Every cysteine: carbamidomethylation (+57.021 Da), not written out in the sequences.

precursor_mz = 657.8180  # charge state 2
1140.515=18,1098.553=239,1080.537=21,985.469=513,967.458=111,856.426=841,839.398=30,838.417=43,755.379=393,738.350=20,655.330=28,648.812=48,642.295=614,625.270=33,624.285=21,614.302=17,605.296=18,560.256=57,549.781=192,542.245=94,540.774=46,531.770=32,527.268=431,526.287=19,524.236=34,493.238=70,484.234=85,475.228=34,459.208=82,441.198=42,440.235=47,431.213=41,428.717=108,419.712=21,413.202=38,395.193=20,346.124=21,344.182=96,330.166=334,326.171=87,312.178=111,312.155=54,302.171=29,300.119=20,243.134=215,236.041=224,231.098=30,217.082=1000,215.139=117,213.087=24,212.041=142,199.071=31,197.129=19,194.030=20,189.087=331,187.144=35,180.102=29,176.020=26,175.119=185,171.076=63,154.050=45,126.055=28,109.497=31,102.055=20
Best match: SELETIDSQHR
Chance of being right: 0.99
Could also be: none
PTMs: none
Molecular formula: C53H87N17O22
Calculated mass: 1313.6212 Da
Explained intensity: 90%
Cleavages seen: 10 of 10
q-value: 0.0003
Order taken from the database: none
Fragment ions:
217.08  b2
856.43  y7
642.30  y5
985.47  y8
527.27  y4
755.38  y6
330.17  b3
189.09  a2
1098.55  y9
243.13  int. EL
549.78  y9^2
175.12  y1
215.14  int. TI
967.46  y8-H2O
312.18  y2
428.72  y7^2
344.18  int. LET
542.25  b5-H2O
326.17  int. LET-H2O
484.23  y8-H2O^2
459.21  b4
493.24  y8^2
560.26  b5
312.16  b3-H2O
648.81  parent-H2O^2
440.24  y3
540.77  y9-H2O^2
838.42  y7-H2O
441.20  b4-H2O
431.21  a4
187.14  int. TI-CO
625.27  y5-NH3
199.07  b2-H2O
839.40  y7-NH3
231.10  int. ET
302.17  a3
655.33  b6-H2O
213.09  int. ET-H2O
1080.54  y9-H2O
419.71  y7-H2O^2
624.29  y5-H2O
102.06  imm(E)
738.35  y6-NH3
197.13  int. TI-H2O
605.30  y10-H2O^2
1140.52  b10
614.30  y10^2

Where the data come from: Sample origin: Sus scrofa domesticus. Sample details: material: cerebellar synaptosome AMPA receptor complexes; treatment: GluA4 nanobody (Nb74) pull-down. Enzymatic digestion was performed using trypsin. The instrument was Q Exactive Plus, and the fragmentation method was HCD.